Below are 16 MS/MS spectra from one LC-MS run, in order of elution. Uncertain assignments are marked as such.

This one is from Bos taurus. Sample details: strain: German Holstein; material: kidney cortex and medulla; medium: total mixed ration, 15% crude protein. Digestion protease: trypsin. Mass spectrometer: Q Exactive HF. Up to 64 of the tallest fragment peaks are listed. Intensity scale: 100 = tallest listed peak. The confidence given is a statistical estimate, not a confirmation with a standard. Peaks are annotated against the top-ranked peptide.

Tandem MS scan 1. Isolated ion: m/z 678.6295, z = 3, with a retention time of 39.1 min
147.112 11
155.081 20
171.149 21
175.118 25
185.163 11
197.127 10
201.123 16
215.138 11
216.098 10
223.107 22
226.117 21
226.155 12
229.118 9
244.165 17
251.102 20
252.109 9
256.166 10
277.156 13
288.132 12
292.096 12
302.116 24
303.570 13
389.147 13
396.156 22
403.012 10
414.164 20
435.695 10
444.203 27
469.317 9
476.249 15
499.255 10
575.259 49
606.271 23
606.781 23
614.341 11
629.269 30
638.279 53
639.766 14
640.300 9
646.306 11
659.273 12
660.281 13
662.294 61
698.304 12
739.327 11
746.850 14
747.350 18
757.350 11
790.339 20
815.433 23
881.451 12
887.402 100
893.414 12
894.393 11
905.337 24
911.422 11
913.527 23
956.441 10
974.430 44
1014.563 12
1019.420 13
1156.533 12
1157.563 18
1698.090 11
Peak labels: 175.12 (y1), 575.26 (y4), 288.13 (y4++), 662.29 (y5), 790.34 (y6), 887.40 (y7), 444.20 (y7++), 974.43 (y8), 638.28 (y11++), 251.10 (b2), 414.16 (b3), 757.35 (b6), 911.42 (b8), 435.70 (y7-NH3++), 956.44 (y8-H2O), 606.27 (y11-CH4SO++), 629.27 (y11-H2O++), 396.16 (b3-H2O), 739.33 (b6-H2O), 893.41 (b8-H2O), 223.11 (a2), 155.08 (int. PG), 197.13 (int. LT-H2O), 215.14 (int. LT), 216.10 (int. QS), 226.12 (int. PQ), 277.16 (int. YL), 292.10 (int. GM[Oxidation]S), 302.12 (int. PGM[Oxidation]), 389.15 (int. PGM[Oxidation]S)
Proposed sequence: YSYLTEPGM[Oxidation]SPQSPC[Propionamide]ER selected as M+2 [fair, 80%]; or YSYLTEP[Oxidation]GMSPQSPC[Propionamide]ER selected as M+2 [speculative, 20%]

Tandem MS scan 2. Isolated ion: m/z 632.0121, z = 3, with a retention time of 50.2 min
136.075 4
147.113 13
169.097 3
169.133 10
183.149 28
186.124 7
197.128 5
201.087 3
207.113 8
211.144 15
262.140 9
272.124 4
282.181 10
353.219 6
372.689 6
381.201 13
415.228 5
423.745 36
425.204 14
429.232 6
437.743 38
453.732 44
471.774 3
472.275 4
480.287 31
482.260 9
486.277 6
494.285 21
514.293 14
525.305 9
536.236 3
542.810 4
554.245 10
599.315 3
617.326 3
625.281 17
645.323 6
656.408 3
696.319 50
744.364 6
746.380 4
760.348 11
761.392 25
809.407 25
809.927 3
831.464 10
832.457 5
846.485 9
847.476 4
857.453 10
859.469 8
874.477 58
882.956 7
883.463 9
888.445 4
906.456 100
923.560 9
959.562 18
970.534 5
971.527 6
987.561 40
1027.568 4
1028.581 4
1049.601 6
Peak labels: 147.11 (y1), 262.14 (y2), 425.20 (y3), 554.25 (y4), 625.28 (y5), 696.32 (y6), 809.41 (y7), 906.46 (y8), 453.73 (y8++), 882.96 (y15++), 761.39 (b6), 381.20 (b6++), 874.48 (b7), 437.74 (b7++), 987.56 (b8), 494.29 (b8++), 542.81 (b9++), 536.24 (y4-H2O), 888.45 (y8-H2O), 486.28 (b4-NH3), 744.36 (b6-NH3), 372.69 (b6-NH3++), 857.45 (b7-NH3), 429.23 (b7-NH3++), 970.53 (b8-NH3), 846.49 (a7), 959.56 (a8), 183.15 (int. IP-CO), 201.09 (int. AE), 211.14 (int. IP), 272.12 (int. AAE), 282.18 (int. PLA), 353.22 (int. PLAA), 482.26 (int. PLAAE), 645.32 (int. PLAAEY), 136.08 (imm. Y), 883.46 (y15++ 13C)
Proposed sequence: KFAREEIIPLAAEYDK selected as M+1 [firm, 99%]
Chemical formula: C87H137N21O26

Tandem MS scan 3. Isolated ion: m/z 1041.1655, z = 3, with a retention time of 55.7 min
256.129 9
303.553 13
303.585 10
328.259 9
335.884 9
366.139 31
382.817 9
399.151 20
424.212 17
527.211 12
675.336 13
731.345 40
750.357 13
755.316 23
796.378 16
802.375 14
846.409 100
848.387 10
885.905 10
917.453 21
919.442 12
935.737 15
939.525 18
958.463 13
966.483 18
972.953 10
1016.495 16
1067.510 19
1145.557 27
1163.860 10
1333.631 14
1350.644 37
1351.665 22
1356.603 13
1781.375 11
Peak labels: 846.41 (y9), 917.45 (y10), 1016.50 (y11), 1145.56 (y12), 885.91 (y19++), 256.13 (b3), 424.21 (b5), 796.38 (b9), 966.48 (b11), 1067.51 (b12), 1350.64 (b15), 731.35 (y8-H2O), 399.15 (int. PGED)
Proposed sequence: SPAPAEGSVGLTGPEPGEDAGVEVAPGPAAAEHP selected as M+1 [tentative, 60%]

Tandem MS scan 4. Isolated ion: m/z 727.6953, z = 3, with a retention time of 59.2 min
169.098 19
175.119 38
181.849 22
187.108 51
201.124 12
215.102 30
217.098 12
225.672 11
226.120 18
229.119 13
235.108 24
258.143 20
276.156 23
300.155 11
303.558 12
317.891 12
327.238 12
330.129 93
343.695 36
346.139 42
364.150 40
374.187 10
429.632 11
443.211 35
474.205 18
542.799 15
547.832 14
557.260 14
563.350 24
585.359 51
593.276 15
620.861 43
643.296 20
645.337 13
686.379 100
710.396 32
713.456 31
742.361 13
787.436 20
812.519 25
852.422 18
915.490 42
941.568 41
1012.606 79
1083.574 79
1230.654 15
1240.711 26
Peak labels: 175.12 (y1), 686.38 (y6), 343.70 (y6++), 787.44 (y7), 915.49 (y9), 1083.57 (y11), 1230.65 (y12), 852.42 (y16++), 235.11 (b2), 364.15 (b3), 217.10 (b2-H2O), 346.14 (b3-H2O), 226.12 (int. PAG), 474.21 (int. PTQM[Oxidation])
Proposed sequence: FSELPTQM[Oxidation]FPAGATPAEITR selected as M+1 [good, 90%]
Chemical formula: C97H150N24O31S

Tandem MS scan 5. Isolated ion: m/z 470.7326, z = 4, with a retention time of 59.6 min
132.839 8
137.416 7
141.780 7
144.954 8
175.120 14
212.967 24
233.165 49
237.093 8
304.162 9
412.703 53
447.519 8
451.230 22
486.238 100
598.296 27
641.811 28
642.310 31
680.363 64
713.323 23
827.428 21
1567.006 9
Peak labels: 175.12 (y1), 304.16 (y2), 451.23 (y3), 598.30 (y4), 713.32 (y5), 412.70 (b7++), 486.24 (b8++), 641.81 (b11++), 642.31 (b11++ 13C)
Proposed sequence: SRPPDRDFPVDFFER [firm, 99%]
Chemical formula: C85H122N24O25

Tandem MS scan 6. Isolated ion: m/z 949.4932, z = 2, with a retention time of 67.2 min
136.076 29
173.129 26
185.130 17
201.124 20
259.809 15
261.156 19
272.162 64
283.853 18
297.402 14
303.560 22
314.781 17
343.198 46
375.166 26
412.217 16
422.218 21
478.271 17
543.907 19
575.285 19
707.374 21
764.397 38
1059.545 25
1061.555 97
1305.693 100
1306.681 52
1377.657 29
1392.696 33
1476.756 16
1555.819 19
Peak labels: 707.37 (y6), 764.40 (y7), 1061.56 (y10), 1305.69 (y12), 201.12 (b2), 272.16 (b3), 343.20 (b4), 575.29 (b6-H2O), 173.13 (a2), 185.13 (int. IA), 375.17 (int. PYN), 136.08 (imm. Y)
Proposed sequence: SIAAYSPFPSLGPYNVSK [good, 90%]
Chemical formula: C89H132N20O26

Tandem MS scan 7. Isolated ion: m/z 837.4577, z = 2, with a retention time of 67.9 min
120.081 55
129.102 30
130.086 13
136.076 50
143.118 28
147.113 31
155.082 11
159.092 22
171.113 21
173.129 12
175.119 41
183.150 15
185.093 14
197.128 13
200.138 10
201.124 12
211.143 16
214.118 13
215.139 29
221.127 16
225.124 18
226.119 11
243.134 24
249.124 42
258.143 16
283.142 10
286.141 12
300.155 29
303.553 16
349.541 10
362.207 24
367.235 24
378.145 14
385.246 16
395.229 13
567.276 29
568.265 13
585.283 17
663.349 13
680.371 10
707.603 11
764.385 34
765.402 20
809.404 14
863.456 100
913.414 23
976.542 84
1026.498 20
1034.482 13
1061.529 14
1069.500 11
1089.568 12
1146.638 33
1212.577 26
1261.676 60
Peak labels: 175.12 (y1), 663.35 (y6), 764.39 (y7), 863.46 (y8), 976.54 (y9), 1146.64 (y11), 1261.68 (y12), 243.13 (b2), 300.16 (b3), 585.28 (b6), 225.12 (b2-H2O), 395.23 (b4-H2O), 567.28 (b6-H2O), 215.14 (a2), 143.12 (int. LG-CO), 171.11 (int. LG), 173.13 (int. VT-CO), 201.12 (int. VT), 286.14 (int. GID)
Proposed sequence: ELGIDGLIVTNSTVSR [firm, 99%]
Chemical formula: C71H124N20O26

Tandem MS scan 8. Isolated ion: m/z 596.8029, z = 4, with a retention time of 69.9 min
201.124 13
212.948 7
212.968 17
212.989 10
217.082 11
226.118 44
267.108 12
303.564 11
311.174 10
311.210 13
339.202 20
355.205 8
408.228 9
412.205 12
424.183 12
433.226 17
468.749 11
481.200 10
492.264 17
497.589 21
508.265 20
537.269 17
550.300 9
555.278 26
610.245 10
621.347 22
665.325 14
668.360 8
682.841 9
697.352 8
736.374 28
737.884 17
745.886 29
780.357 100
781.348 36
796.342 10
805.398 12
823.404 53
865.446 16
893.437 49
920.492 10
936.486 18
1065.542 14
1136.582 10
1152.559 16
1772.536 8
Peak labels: 267.11 (b2), 481.20 (b4), 736.37 (b6), 823.40 (b7), 412.21 (b7++), 936.49 (b8), 468.75 (b8++), 865.45 (y15-NH3++), 805.40 (b7-H2O), 508.27 (int. HDVR)
Proposed sequence: EHDVRVSLQMASVQYVHTQR selected as M+1 [tentative, 45%]

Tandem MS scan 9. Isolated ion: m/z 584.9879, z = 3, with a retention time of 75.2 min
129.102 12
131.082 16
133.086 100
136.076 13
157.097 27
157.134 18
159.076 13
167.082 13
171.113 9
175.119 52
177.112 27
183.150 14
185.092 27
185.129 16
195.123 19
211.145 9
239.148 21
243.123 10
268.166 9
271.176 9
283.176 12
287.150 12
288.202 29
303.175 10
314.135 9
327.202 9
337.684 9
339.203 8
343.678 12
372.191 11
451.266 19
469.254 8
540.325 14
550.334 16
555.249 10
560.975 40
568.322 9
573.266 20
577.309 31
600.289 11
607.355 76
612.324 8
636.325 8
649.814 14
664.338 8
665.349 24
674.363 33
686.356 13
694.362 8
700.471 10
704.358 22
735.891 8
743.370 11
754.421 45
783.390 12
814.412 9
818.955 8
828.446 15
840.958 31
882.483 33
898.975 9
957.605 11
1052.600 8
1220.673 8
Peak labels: 175.12 (y1), 288.20 (y2), 451.27 (y3), 550.33 (y4), 607.36 (y5), 754.42 (y6), 882.48 (y8), 1220.67 (y12), 735.89 (y14++), 185.13 (b2), 271.18 (y2-NH3), 157.13 (a2), 339.20 (int. PAGL), 573.27 (int. PSYPAG), 136.08 (imm. Y)
Proposed sequence: LAPSYPAGLGAFGVYLR selected as M+1 [firm, 99%]
Chemical formula: C84H126N20O21

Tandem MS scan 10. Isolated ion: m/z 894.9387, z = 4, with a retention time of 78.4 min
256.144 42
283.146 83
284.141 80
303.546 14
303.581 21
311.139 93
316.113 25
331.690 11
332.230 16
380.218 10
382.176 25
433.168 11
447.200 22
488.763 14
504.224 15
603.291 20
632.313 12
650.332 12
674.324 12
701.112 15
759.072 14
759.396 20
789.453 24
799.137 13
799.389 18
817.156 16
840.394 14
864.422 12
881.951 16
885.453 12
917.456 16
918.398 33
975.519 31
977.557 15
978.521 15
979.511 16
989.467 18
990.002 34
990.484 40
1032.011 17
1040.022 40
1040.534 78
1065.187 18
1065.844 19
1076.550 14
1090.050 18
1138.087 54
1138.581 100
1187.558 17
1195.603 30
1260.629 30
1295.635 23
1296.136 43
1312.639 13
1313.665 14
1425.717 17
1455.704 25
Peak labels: 332.23 (y3), 789.45 (y7), 975.52 (y8), 1138.58 (y9), 1312.64 (y11), 1425.72 (y12), 881.95 (y15++), 1040.02 (y19++), 1138.09 (y21++), 759.07 (y21+++), 1195.60 (y22++), 1295.64 (y24++), 311.14 (b2), 382.18 (b3), 283.15 (a2), 316.11 (int. AED), 447.20 (int. PWY), 504.22 (int. PWYG), 603.29 (int. PWYGV), 674.32 (int. PWYGVA), 1296.14 (y24++ 13C)
Proposed sequence: YFAPWYGVAEDPVTGSAHTVLSSYWSEQLGKK selected as M+3 [good, 90%]
Chemical formula: C167H237N39O49

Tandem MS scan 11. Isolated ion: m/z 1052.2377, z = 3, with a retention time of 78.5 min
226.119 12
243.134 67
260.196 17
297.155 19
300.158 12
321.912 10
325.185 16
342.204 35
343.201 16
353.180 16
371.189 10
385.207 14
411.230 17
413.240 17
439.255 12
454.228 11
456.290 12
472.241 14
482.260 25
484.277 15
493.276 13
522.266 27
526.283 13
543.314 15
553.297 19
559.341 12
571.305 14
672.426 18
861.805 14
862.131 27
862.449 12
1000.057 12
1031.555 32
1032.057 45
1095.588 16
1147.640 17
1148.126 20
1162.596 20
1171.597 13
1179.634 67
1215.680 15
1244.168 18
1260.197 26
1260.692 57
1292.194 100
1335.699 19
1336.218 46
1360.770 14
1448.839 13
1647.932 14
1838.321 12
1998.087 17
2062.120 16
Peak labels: 260.20 (y2), 559.34 (y5), 672.43 (y6), 1360.77 (y12), 1647.93 (y15), 2062.12 (y19), 1031.56 (y19++), 1095.59 (y20++), 1179.63 (y22++), 1292.19 (y25++), 1335.70 (y26++), 243.13 (b2), 342.20 (b3), 413.24 (b4), 484.28 (b5), 571.31 (b6), 1147.64 (y22-CH4SO++), 1260.20 (y25-CH4SO++), 553.30 (b6-H2O), 1171.60 (b13-H2O), 543.31 (a6), 226.12 (int. QP), 297.16 (int. PAQ), 325.19 (int. QPV), 371.19 (int. EVAA), 493.28 (int. PAQPV), 522.27 (int. PGAPAQ), 1032.06 (y19++ 13C), 1260.69 (y25-CH4SO++ 13C)
Proposed sequence: LEVAASPGAPAQPVAM[Oxidation]SLSADKFQVLLADLK selected as M+1 [good, 90%]
Chemical formula: C141H233N35O44S

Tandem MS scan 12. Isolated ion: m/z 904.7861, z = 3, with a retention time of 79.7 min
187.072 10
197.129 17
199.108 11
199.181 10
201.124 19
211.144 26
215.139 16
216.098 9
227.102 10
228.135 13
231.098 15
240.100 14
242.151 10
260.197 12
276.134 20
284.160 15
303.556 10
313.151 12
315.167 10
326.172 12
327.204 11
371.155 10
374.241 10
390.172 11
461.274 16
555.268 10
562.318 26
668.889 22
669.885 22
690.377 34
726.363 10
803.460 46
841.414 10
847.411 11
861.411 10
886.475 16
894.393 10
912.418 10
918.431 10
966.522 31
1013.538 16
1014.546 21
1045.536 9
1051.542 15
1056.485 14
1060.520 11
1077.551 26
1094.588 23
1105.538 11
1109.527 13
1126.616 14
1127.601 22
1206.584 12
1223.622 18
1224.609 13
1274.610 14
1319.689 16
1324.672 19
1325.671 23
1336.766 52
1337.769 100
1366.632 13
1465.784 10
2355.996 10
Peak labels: 260.20 (y2), 374.24 (y3), 461.27 (y4), 562.32 (y5), 690.38 (y6), 803.46 (y7), 966.52 (y8), 1094.59 (y9), 1223.62 (y10), 1324.67 (y11), 216.10 (b3), 313.15 (b4), 1056.49 (b11), 1077.55 (y9-NH3), 1206.58 (y10-NH3), 315.17 (int. SNI), 1325.67 (y11 13C)
Proposed sequence: SGAPISDAELDAFLTEQYLQTSNIK selected as M+1 [firm, 99%]
Chemical formula: C119H187N29O43

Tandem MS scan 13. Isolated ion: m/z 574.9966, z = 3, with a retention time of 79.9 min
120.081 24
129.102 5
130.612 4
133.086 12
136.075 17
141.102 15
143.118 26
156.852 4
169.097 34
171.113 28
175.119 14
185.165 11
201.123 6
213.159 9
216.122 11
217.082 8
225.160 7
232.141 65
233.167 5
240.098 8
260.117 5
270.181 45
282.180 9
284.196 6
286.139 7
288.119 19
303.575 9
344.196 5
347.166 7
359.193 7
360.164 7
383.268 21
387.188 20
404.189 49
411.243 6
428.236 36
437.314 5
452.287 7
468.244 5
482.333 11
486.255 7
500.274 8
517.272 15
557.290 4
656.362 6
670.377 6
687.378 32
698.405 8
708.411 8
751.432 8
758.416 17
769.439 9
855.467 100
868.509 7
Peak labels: 175.12 (y1), 232.14 (y2), 347.17 (y3), 404.19 (y4), 517.27 (y5), 687.38 (y7), 344.20 (y7++), 758.42 (y8), 855.47 (y9), 428.24 (y9++), 171.11 (b2), 270.18 (b3), 383.27 (b4), 482.33 (b5), 698.41 (b7), 769.44 (b8), 868.51 (b9), 751.43 (b8-H2O), 143.12 (a2), 141.10 (int. PA-CO), 169.10 (int. PA), 185.17 (int. LV-CO), 201.12 (int. VT), 213.16 (int. LV), 217.08 (int. TD), 282.18 (int. PAL), 284.20 (int. LGL), 286.14 (int. DAV), 288.12 (int. TDA), 387.19 (int. VTDA), 452.29 (int. PALGL)
Proposed sequence: GLVLVTDAVPALGLGN[Deamidated]GR [firm, 99%]
Chemical formula: C76H131N21O24

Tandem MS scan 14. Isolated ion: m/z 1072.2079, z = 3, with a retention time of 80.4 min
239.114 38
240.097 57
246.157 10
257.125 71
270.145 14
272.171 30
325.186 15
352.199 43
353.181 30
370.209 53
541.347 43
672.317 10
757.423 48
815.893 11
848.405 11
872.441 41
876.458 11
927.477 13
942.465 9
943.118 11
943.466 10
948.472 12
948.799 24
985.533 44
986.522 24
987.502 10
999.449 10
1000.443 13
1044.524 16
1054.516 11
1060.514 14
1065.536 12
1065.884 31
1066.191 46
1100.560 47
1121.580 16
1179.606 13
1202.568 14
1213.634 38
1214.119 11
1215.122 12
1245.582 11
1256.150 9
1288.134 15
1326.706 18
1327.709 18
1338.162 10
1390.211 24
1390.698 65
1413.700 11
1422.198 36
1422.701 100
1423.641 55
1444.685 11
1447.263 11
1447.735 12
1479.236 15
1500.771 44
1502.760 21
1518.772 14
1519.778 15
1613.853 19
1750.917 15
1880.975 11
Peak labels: 246.16 (y2), 541.35 (y5), 757.42 (y7), 872.44 (y8), 985.53 (y9), 1100.56 (y10), 1213.63 (y11), 1500.77 (y13), 1613.85 (y14), 1750.92 (y15), 1214.12 (y21++), 1338.16 (y23++), 1422.20 (y25++), 948.47 (y25+++), 257.13 (b2), 370.21 (b3), 1390.21 (y25-CH4SO++), 1413.70 (y25-NH3++), 239.11 (b2-H2O), 240.10 (b2-NH3), 352.20 (b3-H2O), 353.18 (b3-NH3), 1202.57 (b11-H2O), 1444.69 (b13-H2O), 848.41 (b15-NH3++), 1065.54 (precursor-H2O+++), 270.15 (int. PAT), 948.80 (y25+++ 13C), 1422.70 (y25++ 13C)
Proposed sequence: QQLPATM[Oxidation]ADTFLEHLC[Propionamide]LLDIDSEPVVAR selected as M+2 [firm, 99%]
Chemical formula: C140H226N36O46S2

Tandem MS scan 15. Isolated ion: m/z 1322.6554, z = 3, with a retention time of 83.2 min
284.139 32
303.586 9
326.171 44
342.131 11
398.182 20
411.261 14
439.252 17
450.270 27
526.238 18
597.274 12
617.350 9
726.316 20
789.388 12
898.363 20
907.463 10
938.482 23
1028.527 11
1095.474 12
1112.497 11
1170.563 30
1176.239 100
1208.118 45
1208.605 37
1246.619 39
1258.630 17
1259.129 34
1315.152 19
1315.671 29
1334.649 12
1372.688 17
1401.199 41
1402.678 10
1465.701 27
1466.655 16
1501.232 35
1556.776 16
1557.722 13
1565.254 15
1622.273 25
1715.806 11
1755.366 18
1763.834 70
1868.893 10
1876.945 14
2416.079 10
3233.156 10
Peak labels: 450.27 (y4), 907.46 (y8), 1334.65 (y12), 938.48 (y17++), 1208.12 (y22++), 1258.63 (y23++), 1315.15 (y24++), 1372.69 (y25++), 1401.20 (y26++), 1465.70 (y27++), 1501.23 (y28++), 1565.25 (y29++), 1622.27 (y30++), 1763.83 (y32++), 1868.89 (y34++), 326.17 (b3), 439.25 (b4), 1028.53 (y19-H2O++), 1556.78 (y29-NH3++), 1755.37 (y32-NH3++), 411.26 (a4), 284.14 (int. PW), 398.18 (int. PWN), 526.24 (int. PWNQ), 597.27 (int. PWNQA), 726.32 (int. PWNQAE), 1259.13 (y23++ 13C)
Proposed sequence: VEPIPWNQAEGDLTPDEVVSLVNQGLQEGERDFGVK selected as M+1 [good, 90%]
Chemical formula: C174H270N46O60

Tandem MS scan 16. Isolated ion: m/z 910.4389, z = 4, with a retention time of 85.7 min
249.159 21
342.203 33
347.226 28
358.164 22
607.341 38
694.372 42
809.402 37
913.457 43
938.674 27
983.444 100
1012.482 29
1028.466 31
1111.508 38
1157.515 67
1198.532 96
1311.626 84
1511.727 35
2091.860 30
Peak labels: 347.23 (y3), 607.34 (y5), 694.37 (y6), 809.40 (y7), 983.44 (y8), 1111.51 (y9), 1198.53 (y10), 1311.63 (y11), 1511.73 (y13), 342.20 (b3), 913.46 (b8), 1028.47 (b9), 1157.52 (b10)
Proposed sequence: IIDLEEAEDEIEDIQQEITVLSQC[Propionamide]DSPYVTK selected as M+2 [fair, 80%]